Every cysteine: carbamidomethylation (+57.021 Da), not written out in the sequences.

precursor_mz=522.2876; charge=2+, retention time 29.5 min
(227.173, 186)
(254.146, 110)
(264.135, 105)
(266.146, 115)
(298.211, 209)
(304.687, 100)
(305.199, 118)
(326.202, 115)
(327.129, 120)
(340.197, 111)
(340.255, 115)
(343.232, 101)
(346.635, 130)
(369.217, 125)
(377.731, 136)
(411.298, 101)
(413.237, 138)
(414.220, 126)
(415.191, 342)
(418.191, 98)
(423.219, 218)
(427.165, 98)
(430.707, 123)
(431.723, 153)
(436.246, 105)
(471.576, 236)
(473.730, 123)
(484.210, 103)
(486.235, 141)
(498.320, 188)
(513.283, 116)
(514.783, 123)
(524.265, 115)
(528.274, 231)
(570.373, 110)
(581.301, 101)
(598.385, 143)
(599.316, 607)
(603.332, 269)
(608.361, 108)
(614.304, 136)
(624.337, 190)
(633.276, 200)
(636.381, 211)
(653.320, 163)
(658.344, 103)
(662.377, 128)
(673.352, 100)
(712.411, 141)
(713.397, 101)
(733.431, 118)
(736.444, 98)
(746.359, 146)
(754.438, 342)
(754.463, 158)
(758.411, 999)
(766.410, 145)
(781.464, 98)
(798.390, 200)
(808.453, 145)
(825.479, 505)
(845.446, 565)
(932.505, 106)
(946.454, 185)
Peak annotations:
m/z 418.191: y4
m/z 633.276: y6 +SQ
m/z 746.359: y7 +L
m/z 227.173: b2 +LI
m/z 298.211: b3 +A
m/z 411.298: b4 +L
m/z 498.320: b5 +S
m/z 754.438: b7 +QQ
m/z 825.479: b8 +A
m/z 608.361: b6-H2O
m/z 736.444: b7-H2O
m/z 808.453: b8-NH3
m/z 513.283: parent-H2O++
m/z 415.191: int SQQA
Match: LIALSQQAAE 99%
Molecular formula: C45H78N12O16
Mass error: -5.0 ppm
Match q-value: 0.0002
Cleavage: one end was not made by the enzyme
Order taken from the database: A9-E10

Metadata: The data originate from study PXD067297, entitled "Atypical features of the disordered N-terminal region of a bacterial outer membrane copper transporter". The sample derives from Caulobacter vibrioides NA1000. The sample: strain: NA1000; medium: PYE. The peptides come from proteins digested with trypsin. The instrument in this experiment was timsTOF Pro.